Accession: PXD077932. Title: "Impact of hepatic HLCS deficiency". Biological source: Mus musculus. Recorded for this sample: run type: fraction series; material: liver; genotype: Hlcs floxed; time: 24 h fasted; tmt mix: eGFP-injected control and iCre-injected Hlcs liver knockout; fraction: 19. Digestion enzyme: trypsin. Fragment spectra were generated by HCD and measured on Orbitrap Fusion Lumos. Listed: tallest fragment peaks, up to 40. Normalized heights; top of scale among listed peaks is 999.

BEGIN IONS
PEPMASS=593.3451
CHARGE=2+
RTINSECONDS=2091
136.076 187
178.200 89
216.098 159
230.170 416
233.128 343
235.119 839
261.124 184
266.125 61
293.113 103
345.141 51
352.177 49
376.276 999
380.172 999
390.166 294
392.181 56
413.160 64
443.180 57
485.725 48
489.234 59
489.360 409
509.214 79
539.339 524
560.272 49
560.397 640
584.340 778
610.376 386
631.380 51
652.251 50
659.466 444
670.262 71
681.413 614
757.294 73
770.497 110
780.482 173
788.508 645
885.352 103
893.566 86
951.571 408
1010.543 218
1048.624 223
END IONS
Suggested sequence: HPYEVAIK[TMT6plex], secure, 99%
Modified residues: a TMT 6/10/11-plex tag on K8; Error: -0.0 ppm; Explained intensity: 74%; Protein match: Peroxisomal bifunctional enzyme (Ehhadh, Q9DBM2); Residues: 241-248; Neutral mass: 1184.676 Da; Residues whose order the peaks leave open: none
Annotation: 376.276: y1; 489.360: y2; 560.397: y3; 659.466: y4; 788.508: y5; 951.571: y6; 1048.624: y7; 235.119: b2; 770.497: y5-H2O; 380.172: b3-H2O; 509.214: b4-H2O; 584.340: precursor-H2O 2+; 233.128: int PY-CO; 261.124: int PY; 293.113: int YE; 390.166: int PYE; 392.181: int YEV; 489.234: int PYEV; 560.272: int PYEVA; 136.076: Imm-Y; 230.170: cleaved tag